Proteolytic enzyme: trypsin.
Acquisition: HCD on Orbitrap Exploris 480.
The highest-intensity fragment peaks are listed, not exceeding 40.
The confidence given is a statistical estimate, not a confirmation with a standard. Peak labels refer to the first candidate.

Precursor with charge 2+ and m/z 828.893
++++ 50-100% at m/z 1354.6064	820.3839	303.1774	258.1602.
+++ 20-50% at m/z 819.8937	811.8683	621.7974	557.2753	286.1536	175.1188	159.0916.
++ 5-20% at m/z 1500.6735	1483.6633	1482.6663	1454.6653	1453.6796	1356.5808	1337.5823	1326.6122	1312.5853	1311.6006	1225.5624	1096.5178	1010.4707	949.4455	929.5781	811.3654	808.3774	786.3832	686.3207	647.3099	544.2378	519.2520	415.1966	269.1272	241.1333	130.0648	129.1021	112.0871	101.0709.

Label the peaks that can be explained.
y1 +R (175.1188) | y2 +Q (303.1774) | y4 +SE (519.2520) | y5 +Q (647.3099) | y8^2 +FYR (557.2753) | y9^2 +E (621.7974) | y10^2 +E (686.3207) | b2 +WV (286.1536) | b3 +E (415.1966) | b4 +E (544.2378) | b7 +FYR (1010.4707) | b9 +QS (1225.5624) | b10 +E (1354.6064) | b11 +Q (1482.6663) | y6-NH3 (786.3832) | y7-NH3 (949.4455) | y8-NH3 (1096.5178) | y11-NH3 (1453.6796) | b10-NH3 (1337.5823) | a2 (258.1602) | a10 (1326.6122) | a11 (1454.6653) | p-H2O^2 (819.8937) | p-NH3^2 (820.3839) | Q immonium (101.0709) | R-NH3 immonium (112.0871) | W immonium (159.0916) | b11 isotope (1483.6633)

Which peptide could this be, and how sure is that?
WVEEFYRQSEQR [0.99]

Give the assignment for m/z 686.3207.
The peak at m/z 686.3207 is the ion y10^2, which here means the last 10 residues (EEFYRQSEQR), charge 2+.

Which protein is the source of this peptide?
Disulfide bond chaperones of the HSP33 family-like protein (Amuc_1025, B2UQW6), residues 143 to 154.